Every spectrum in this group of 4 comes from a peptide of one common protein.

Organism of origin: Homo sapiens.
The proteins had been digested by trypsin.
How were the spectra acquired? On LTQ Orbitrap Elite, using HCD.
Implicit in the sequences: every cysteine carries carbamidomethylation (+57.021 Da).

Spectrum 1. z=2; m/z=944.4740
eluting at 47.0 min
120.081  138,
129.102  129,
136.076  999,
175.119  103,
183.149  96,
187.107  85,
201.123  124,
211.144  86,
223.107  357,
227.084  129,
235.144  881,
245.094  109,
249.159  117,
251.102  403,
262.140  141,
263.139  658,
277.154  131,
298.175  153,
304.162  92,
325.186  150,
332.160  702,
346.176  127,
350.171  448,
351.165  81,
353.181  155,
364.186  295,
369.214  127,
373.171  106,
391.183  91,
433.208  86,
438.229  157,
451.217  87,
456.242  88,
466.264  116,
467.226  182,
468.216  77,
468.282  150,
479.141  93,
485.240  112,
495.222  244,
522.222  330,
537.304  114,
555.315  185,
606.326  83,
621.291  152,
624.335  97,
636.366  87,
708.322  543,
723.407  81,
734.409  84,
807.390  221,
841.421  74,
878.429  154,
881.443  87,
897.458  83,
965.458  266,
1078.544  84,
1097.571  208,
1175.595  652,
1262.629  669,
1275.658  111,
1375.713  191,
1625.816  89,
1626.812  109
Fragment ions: 129.102: y(1)-H2O, 136.076: imm Y, 183.149: int(PL-CO), 187.107: int(VS), 201.123: int(IS), 211.144: int(PL), 223.107: int(SY-CO), 235.144: a(2), 249.159: int(YI-CO), 251.102: int(SY), 262.140: y(2), 263.139: b(2), 277.154: int(YI), 298.175: int(ISP), 332.160: b(3)-H2O, 346.176: int(SYI-H2O), 350.171: b(3), 364.186: int(SYI), 369.214: int(PLSA), 373.171: y(3)-H2O, 391.183: y(3), 451.217: int(SYIS), 468.282: int(PLSAV), 495.222: b(4)-H2O, 522.222: y(4), 555.315: int(PLSAVS), 621.291: y(5), 708.322: y(6), 807.390: y(7), 878.429: y(8), 965.458: y(9), 1078.544: y(10), 1175.595: y(11), 1262.629: y(12), 1375.713: y(13), 1625.816: y(15), 1626.812: b(15)
Match: YVSYISPLSAVSVMEDK 0.99

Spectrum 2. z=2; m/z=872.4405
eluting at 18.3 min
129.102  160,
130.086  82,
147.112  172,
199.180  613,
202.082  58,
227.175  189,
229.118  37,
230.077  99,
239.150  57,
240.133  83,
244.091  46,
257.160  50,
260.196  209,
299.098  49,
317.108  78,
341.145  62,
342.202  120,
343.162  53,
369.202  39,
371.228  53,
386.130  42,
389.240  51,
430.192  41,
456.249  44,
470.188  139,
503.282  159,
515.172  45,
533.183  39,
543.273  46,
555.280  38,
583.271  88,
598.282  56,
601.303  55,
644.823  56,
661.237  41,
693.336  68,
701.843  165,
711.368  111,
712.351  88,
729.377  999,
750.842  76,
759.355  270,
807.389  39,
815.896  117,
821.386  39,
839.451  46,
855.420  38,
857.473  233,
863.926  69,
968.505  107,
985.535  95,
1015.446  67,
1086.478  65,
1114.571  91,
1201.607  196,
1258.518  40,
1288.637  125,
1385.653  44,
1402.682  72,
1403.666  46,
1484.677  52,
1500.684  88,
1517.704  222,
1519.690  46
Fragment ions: 129.102: y(1)-H2O, 130.086: y(1)-NH3, 147.112: y(1), 199.180: a(2), 202.082: int(NS), 227.175: b(2), 229.118: int(ID), 230.077: int(DN), 244.091: int(EN), 257.160: int(QK), 260.196: y(2), 299.098: int(DNS-H2O), 317.108: int(DNS), 341.145: int(PEN), 342.202: b(3), 343.162: int(IDN), 371.228: y(3)-H2O, 389.240: y(3), 430.192: int(IDNS), 456.249: b(4), 470.188: int(PENE), 503.282: y(4), 543.273: b(5), 583.271: int(PENEL), 601.303: y(10) 2+, 644.823: y(11) 2+, 693.336: y(12)-NH3 2+, 701.843: y(12) 2+, 711.368: y(6)-H2O, 712.351: y(6)-NH3, 729.377: y(6), 750.842: y(13)-NH3 2+, 759.355: b(7), 807.389: y(14)-NH3 2+, 815.896: y(14) 2+, 857.473: y(7), 863.926: precursor-NH3 2+, 968.505: y(8)-NH3, 985.535: y(8), 1114.571: y(9), 1201.607: y(10), 1288.637: y(11), 1385.653: y(12)-NH3, 1402.682: y(12), 1484.677: b(13), 1500.684: y(13)-NH3, 1517.704: y(13)
Match: IIDNSSEQKPENELK 0.99

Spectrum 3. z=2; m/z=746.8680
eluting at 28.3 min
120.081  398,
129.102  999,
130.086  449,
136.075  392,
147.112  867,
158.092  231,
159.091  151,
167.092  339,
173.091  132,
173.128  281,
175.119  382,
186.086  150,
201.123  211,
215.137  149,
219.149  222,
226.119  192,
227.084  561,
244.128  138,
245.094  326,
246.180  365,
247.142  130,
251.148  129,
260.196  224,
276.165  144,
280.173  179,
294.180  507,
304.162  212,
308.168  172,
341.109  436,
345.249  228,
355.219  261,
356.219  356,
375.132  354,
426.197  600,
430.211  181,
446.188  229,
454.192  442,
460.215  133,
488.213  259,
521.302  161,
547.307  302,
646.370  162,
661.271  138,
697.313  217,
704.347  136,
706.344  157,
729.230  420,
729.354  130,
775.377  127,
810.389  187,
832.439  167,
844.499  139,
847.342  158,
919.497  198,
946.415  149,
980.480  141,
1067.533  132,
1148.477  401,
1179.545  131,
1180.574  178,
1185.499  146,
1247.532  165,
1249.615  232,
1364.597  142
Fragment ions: 129.102: y(1)-H2O, 130.086: y(1)-NH3, 147.112: y(1), 159.091: imm W, 226.119: b(2)-H2O, 244.128: b(2), 246.180: y(2), 345.249: y(3), 446.188: b(4), 460.215: int(SWVS), 488.213: int(WVSD), 547.307: y(5), 646.370: y(6), 661.271: b(6), 832.439: y(7), 847.342: b(7), 919.497: y(8), 946.415: b(8), 1148.477: b(10), 1247.532: b(11), 1249.615: y(11)
Match: KDSDQSWVSDVVK 0.99

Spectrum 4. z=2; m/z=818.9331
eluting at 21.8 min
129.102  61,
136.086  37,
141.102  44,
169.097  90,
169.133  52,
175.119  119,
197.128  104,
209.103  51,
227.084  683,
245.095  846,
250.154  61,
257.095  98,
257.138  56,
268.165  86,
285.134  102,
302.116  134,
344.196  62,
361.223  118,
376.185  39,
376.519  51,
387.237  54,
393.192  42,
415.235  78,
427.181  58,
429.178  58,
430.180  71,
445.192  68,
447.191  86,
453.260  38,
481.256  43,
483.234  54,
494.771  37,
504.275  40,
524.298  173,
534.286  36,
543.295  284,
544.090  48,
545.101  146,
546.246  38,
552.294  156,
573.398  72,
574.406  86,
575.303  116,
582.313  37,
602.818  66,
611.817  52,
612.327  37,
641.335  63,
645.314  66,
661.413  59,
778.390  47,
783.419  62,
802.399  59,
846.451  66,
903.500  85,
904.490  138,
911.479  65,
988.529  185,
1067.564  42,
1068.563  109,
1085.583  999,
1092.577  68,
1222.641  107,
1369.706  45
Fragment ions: 141.102: a(2), 169.097: b(2), 175.119: y(1), 250.154: b(3)-H2O, 268.165: b(3), 344.196: int(PVF), 387.237: a(4), 415.235: b(4), 481.256: int(PVFH), 494.771: y(8) 2+, 504.275: y(4), 524.298: a(5), 534.286: b(5)-H2O, 543.295: y(9) 2+, 552.294: b(5), 582.313: int(PPIHH), 602.818: y(10)-H2O 2+, 641.335: y(5), 778.390: y(6), 783.419: y(13) 2+, 988.529: y(8), 1067.564: y(9)-H2O, 1068.563: y(9)-NH3, 1085.583: y(9), 1222.641: y(10), 1369.706: y(11)
Match: APVFHPPIHHSLER 0.90

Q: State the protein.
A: Probable JmjC domain-containing histone demethylation protein 2C (JMJD1C, Q15652).